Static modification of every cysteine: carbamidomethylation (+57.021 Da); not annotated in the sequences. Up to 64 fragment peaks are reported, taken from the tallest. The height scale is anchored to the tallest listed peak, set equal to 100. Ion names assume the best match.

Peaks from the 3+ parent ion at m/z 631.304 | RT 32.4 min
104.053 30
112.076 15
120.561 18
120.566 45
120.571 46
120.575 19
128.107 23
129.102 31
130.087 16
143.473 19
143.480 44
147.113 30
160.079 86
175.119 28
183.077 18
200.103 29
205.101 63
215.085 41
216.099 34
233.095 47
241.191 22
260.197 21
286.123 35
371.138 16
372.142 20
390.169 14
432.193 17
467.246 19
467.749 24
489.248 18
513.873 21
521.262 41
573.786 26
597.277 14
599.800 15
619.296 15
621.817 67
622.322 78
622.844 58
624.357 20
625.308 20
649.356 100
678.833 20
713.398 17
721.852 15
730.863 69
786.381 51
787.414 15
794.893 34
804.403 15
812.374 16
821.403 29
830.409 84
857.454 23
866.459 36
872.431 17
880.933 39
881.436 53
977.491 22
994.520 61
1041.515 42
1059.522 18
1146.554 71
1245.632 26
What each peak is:
imm. M	104.053
y1-H2O	129.102
y1-NH3	130.087
y1	147.113
int AQ	200.103
a2	205.101
b2-H2O	215.085
int QS	216.099
b2	233.095
y2	260.197
b3-H2O	286.123
int PEY	390.169
b4	432.193
y8-H2O++	521.262
y9++	573.786
precursor-H2O+++	625.308
y5	649.356
y11-NH3++	678.833
y12-H2O++	721.852
y12++	730.863
y13-NH3++	786.381
y13++	794.893
y14-H2O++	821.403
y14++	830.409
y7	857.454
y15-NH3++	872.431
y15++	880.933
y15++ isotope	881.436
y8-H2O	1041.515
y8	1059.522
y9	1146.554
y10	1245.632
Best candidate: MTAQSQVSW(ox)AHPEYIK [0.90]
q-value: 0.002 | Protein's organism: Caenorhabditis elegans | Neutral mass: 1890.890 Da

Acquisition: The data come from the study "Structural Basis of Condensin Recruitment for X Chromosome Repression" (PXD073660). The sample comes from Caenorhabditis elegans. The study asks how the C. elegans dosage compensation condensin IDC is recruited to the X chromosomes and identifies SDC-3 as an adaptor binding the DPY-27 elbow. Purified recombinant condensin IDC subcomplexes and SDC-3 fragments were cross-linked with BS3 and analysed by cross-linking mass spectrometry to support cryo-EM structural modelling. Sample conditions: treatment: BS3 cross-linking; dose: 0.5 mM BS3; extract: in-gel trypsin digest of cross-linked bands. Proteins were cut into peptides with trypsin. The peptides were measured on Orbitrap Ascend.